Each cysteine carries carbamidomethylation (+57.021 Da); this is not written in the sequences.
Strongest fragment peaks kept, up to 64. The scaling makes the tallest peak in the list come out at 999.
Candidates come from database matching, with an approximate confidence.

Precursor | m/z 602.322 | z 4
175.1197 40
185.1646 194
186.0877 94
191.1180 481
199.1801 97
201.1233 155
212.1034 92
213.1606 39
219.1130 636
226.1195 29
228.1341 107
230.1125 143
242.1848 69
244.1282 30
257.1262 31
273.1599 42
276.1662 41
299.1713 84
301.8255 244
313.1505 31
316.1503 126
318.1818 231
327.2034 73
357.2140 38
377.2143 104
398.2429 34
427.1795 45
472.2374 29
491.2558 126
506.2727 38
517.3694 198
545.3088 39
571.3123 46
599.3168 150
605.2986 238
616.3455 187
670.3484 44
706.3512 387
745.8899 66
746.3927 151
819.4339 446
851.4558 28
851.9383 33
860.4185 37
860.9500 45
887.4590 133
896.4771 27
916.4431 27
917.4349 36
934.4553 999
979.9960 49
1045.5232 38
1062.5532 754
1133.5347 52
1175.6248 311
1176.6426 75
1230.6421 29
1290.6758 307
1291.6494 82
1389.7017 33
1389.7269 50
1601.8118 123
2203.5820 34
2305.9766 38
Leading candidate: FAVLNAATQTVDIKDLTNNTTR, confident, 99%
Modified residues: none
Chemical formula: C103H172N30O36
Monoisotopic mass: 2405.2551 Da
Share of listed intensity explained: 84%
Backbone bonds with an ion: 17 of 21
Source protein: Coatomer subunit alpha (SMACR_03535, A0A8S8ZZB5)
Location: 436-457
Order taken from the database: F1-A2, L4-N5, A7-Q9
Annotated peaks:
175.1197,y1
185.1646,internal VL-CO
186.0877,internal NA
191.1180,a2
201.1233,internal TV
212.1034,internal TQ-H2O
213.1606,internal VL
219.1130,b2
228.1341,internal LN
230.1125,internal TQ
242.1848,internal IK
244.1282,internal KD
257.1262,internal NAA
276.1662,y2
299.1713,internal LNA
316.1503,internal TVD
318.1818,b3
327.2034,internal VLN
357.2140,internal DIK
377.2143,y3
398.2429,internal AVLN
472.2374,internal DIKD
491.2558,y4
545.3088,b5
599.3168,b6-NH3
605.2986,y5
616.3455,b6
670.3484,b7-NH3
706.3512,y6
745.8899,y13++
819.4339,y7
851.4558,y15-H2O++
851.9383,y15-NH3++
887.4590,y16-NH3++
916.4431,y8-H2O
917.4349,y8-NH3
934.4553,y8
979.9960,y18-NH3++
1045.5232,y9-NH3
1062.5532,y9
1175.6248,y10
1290.6758,y11
1389.7269,y12
1601.8118,y14-NH3

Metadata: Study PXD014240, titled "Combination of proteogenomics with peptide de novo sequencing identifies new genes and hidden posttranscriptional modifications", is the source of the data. The sample was prepared from Sordaria macrospora. Sample conditions: strain: R19027 (wild type); genotype: wild type; genome: PRJNA391581; material: mycelium; time: 7 days; medium: BMM liquid medium; method: trypsin digestion, pH 8. The proteins were cleaved with trypsin.